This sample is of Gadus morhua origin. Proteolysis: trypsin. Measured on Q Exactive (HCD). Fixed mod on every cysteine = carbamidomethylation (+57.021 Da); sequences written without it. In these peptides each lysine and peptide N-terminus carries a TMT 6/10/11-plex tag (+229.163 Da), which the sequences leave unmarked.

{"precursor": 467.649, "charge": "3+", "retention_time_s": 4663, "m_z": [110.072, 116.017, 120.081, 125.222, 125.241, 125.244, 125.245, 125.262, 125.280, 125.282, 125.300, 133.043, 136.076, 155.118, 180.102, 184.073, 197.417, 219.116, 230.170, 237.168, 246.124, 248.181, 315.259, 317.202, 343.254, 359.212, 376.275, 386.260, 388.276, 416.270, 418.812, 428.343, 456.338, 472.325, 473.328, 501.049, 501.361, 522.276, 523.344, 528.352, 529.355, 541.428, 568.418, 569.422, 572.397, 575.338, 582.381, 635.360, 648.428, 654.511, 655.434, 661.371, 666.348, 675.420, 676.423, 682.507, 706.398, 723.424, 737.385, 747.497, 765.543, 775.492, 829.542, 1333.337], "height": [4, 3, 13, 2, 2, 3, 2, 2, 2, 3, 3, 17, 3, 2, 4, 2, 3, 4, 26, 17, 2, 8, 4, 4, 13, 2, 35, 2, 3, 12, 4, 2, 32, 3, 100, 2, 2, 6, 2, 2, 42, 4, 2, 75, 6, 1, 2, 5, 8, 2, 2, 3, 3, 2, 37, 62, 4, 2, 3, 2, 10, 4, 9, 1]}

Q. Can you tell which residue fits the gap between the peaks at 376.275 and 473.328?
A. The two peaks differ by 97.053; this matches proline (P), residue mass 97.053.

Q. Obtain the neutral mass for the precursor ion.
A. The value is 1399.925 Da, the product of (m/z − 1.00728) and 3.

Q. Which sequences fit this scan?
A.
1. ILLLM(+15.99)VPK 99%

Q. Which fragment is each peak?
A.
376.275 → y1
473.328 → y2
237.168 → y2++
572.397 → y3
343.254 → b1
456.338 → b2
569.422 → b3
682.507 → b4
829.542 → b5
655.434 → y4-CH4SO
765.543 → b5-CH4SO
315.259 → a1
428.343 → a2
541.428 → a3
654.511 → a4
230.170 → whole tag

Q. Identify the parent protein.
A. Anion exchange protein (SLC4A1, A0A8C5BEH5), residues 810 to 817.